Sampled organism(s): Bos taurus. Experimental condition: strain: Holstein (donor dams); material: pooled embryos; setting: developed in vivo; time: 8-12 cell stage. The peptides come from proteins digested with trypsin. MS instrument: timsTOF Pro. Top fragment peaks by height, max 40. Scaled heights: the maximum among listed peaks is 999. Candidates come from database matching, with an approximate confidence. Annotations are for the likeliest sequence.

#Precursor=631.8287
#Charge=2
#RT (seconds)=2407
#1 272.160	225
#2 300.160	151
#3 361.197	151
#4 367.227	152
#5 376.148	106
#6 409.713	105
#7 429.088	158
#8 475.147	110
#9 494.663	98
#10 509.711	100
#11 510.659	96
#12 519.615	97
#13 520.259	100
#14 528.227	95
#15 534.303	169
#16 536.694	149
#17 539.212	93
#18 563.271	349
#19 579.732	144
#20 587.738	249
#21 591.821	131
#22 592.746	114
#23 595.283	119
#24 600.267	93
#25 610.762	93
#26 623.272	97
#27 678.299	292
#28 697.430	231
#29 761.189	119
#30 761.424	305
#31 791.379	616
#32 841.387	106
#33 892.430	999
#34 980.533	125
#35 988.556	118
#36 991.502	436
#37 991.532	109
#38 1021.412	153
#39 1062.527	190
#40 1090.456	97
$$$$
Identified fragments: 563.27 y5, 678.30 y6 +D, 791.38 y7 +L, 892.43 y8 +T, 991.50 y9 +V, 1062.53 y10 +A, 272.16 b3 +SLA
Candidates, best first:
* SLAVTLDSETAR 99%
Modified residues: none | Elemental formula: C52H91N15O21 | Calculated mass: 1261.6514 Da | Matched intensity: 42% | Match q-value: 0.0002 | Organism: Bos taurus | Order not shown by the fragments: S1-L2, S8-R12